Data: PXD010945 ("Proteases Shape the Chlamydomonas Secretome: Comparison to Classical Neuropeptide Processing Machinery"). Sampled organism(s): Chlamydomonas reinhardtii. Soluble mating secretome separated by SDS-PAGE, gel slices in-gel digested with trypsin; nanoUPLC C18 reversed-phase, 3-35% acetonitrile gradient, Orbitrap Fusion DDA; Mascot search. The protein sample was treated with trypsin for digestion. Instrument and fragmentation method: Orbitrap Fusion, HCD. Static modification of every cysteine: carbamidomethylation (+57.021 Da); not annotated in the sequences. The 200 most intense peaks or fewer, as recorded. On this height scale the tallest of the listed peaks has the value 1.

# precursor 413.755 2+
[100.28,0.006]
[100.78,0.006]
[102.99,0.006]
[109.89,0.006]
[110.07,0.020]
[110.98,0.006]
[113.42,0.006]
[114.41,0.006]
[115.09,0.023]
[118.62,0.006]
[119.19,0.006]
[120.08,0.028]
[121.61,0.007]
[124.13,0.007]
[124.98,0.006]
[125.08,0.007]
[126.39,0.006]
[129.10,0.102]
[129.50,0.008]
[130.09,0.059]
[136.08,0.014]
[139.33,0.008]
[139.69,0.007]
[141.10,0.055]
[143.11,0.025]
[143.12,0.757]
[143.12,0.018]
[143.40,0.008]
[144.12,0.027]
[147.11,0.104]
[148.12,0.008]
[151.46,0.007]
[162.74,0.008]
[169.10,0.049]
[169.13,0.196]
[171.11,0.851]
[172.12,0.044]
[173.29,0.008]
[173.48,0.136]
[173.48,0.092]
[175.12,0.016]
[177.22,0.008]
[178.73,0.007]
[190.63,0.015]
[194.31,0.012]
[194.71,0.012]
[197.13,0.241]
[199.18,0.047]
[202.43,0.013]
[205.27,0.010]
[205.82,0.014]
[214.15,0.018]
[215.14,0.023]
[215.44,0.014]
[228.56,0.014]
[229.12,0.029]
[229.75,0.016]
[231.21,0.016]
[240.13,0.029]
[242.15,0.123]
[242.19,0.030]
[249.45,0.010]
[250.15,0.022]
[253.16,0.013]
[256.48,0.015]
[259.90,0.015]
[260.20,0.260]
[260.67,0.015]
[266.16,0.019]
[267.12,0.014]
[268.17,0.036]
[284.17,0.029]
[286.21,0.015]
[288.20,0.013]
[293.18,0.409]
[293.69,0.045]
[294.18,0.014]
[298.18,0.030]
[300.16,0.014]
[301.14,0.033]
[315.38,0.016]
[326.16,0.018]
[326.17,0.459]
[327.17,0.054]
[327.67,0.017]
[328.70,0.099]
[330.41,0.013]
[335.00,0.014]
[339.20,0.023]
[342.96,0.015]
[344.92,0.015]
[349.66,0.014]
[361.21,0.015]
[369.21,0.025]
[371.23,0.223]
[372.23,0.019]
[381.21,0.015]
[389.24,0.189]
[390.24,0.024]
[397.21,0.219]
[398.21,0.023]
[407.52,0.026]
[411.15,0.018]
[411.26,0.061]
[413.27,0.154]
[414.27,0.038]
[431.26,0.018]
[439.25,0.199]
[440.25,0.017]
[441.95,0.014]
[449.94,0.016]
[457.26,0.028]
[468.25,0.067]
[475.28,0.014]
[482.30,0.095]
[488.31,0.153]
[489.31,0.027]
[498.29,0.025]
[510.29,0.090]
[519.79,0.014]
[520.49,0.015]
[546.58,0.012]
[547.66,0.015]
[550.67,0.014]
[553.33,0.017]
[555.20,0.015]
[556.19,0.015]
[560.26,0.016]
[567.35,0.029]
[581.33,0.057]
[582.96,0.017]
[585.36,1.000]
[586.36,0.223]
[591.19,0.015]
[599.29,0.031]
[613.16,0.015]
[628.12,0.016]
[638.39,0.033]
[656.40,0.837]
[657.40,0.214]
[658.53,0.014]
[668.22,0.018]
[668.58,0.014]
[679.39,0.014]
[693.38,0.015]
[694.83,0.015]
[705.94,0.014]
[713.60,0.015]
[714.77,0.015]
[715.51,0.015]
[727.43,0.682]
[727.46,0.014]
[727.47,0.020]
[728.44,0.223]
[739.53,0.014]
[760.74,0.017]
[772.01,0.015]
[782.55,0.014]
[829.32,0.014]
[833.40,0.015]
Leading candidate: unassigned